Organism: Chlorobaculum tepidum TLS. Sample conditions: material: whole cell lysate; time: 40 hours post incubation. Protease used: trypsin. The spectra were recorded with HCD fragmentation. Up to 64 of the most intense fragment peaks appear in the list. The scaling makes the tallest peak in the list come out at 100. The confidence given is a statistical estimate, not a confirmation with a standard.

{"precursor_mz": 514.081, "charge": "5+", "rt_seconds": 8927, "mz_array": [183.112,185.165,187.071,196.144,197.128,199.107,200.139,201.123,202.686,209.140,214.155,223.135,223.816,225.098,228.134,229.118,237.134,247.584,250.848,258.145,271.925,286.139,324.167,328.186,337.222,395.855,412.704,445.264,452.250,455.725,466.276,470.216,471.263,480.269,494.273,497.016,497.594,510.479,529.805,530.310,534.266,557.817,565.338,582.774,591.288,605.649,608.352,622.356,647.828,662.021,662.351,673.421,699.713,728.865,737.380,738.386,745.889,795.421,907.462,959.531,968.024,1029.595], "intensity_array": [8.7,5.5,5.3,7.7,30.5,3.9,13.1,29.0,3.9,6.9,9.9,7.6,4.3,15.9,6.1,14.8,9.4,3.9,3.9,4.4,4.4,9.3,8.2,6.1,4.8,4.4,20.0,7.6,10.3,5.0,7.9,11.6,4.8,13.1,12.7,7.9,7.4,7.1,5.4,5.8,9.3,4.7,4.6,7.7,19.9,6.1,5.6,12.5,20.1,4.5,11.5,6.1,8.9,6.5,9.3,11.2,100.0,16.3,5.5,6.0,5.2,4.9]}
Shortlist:
1. QILDLGLSHVPVLNKDYTDRNR, 99%
Modifications: none
Molecular formula: C112H184N34O35
Calculated monoisotopic mass: 2565.3663 Da
Cleavages seen: 11 of 21
Taxon: Chlorobaculum tepidum
Measured neutral mass: 2565.369 Da
Order taken from the database: Q1-D4, G6-L7, S8-H9, P11-V12, Y17-D19, R20-R22
Interpreted peaks: 183.112 int LS-H2O | 197.128 int VP | 200.139 int LN-CO | 201.123 int LS | 209.140 int HV-CO | 214.155 a2 | 223.135 y3++ | 225.098 int SH | 228.134 int LN | 229.118 int LD | 237.134 int HV | 258.145 int GLS | 286.139 int DLG | 324.167 int SHV | 337.222 b3-H2O | 412.704 y6++ | 445.264 y3 | 452.250 b4-H2O | 470.216 y7++ | 480.269 b9-H2O++ | 497.594 y12+++ | 510.479 prec-H2O^5 | 529.805 b10-H2O++ | 530.310 b10-H2O++ isotope | 534.266 y8++ | 565.338 b5-H2O | 582.774 y9-NH3++ | 591.288 y9++ | 622.356 b6-H2O | 647.828 y10++ | 662.021 y17+++ | 699.713 y18+++ | 737.380 y12-NH3++ | 745.889 y12++ | 795.421 y13++ | 907.462 y15++ | 959.531 b9-H2O